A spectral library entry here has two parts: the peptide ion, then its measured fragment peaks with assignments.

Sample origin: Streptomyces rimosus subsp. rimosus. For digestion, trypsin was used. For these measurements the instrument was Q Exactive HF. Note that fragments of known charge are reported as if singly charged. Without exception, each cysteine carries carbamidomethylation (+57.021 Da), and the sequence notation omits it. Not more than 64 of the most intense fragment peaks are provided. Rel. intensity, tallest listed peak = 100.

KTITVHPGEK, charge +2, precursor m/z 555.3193
  84.044[3] "immonium E-H2O"
  84.082[100] "immonium K-NH3"
  86.097[7] "immonium L/I"
  101.108[10] "a1"
  110.072[60] "immonium H"
  112.087[3]
  129.103[85] "y1-H2O"
  130.087[5] "y1-NH3"
  138.066[4]
  147.113[6] "y1"
  151.086[3]
  160.078[4]
  171.150[9]
  175.119[22]
  185.129[4]
  187.144[6]
  209.140[23]
  212.140[5] "b2-H2O"
  213.122[3] "b2-NH3"
  221.102[4]
  230.150[5] "b2"
  237.135[16]
  239.114[6]
  267.110[6]
  284.125[6] "internal-PGE"
  312.179[5]
  326.125[3]
  333.178[5] "y3"
  338.182[5] "internal-TVH"
  370.151[3]
  384.173[5]
  411.242[3]
  412.218[4] "y4-H2O"
  431.233[9]
  451.268[7] "internal-ITVH"
  458.235[9]
  492.256[7]
  510.310[3]
  524.314[4]
  546.786[8]
  549.273[5] "y5-H2O"
  552.315[7]
  567.288[12] "y5"
  611.364[21]
  652.407[5]
  662.391[5] "b6-H2O"
  666.355[7] "y6"
  680.407[9] "b6"
  722.382[6]
  740.405[29]
  767.408[22] "y7"
  859.452[51]
  871.427[6]
  872.431[26]
  877.458[6]
  877.466[27]
  880.490[30] "y8"
  963.517[4]
  963.529[5] "b9"
  971.488[8]
  978.506[6]
  981.538[37] "y9"
  1090.537[7]
  1109.568[86]
How sure: 0.99